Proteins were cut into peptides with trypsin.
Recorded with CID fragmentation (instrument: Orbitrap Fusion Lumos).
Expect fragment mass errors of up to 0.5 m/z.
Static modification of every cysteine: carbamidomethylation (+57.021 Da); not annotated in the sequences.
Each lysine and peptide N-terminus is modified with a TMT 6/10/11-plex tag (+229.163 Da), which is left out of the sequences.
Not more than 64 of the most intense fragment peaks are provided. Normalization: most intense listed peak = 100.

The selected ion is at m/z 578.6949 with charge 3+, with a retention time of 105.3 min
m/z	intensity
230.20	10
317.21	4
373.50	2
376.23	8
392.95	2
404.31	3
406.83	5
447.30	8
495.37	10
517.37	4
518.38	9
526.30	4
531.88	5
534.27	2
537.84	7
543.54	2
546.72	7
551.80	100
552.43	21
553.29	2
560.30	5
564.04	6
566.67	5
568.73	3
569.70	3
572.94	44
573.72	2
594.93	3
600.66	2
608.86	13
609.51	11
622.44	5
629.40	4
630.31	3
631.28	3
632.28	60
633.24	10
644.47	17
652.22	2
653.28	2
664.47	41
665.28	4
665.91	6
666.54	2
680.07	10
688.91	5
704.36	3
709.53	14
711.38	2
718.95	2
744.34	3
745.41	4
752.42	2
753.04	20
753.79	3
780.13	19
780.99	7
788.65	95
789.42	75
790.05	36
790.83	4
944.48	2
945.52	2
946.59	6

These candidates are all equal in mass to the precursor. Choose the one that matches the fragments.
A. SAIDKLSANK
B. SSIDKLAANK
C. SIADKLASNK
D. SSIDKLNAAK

D

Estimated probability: 99%
Identified fragments: 317.21 = b1; 376.23 = y1; 404.31 = b2; 447.30 = y2; 495.37 = b5++; 517.37 = b3; 518.38 = y3; 551.80 = y6++ or b6++; 572.94 = p-H2O+++; 608.86 = b7++; 609.51 = y7++; 632.28 = b4 or y4; 644.47 = b8++; 665.91 = y8++; 680.07 = b9++; 709.53 = y9++; 745.41 = y5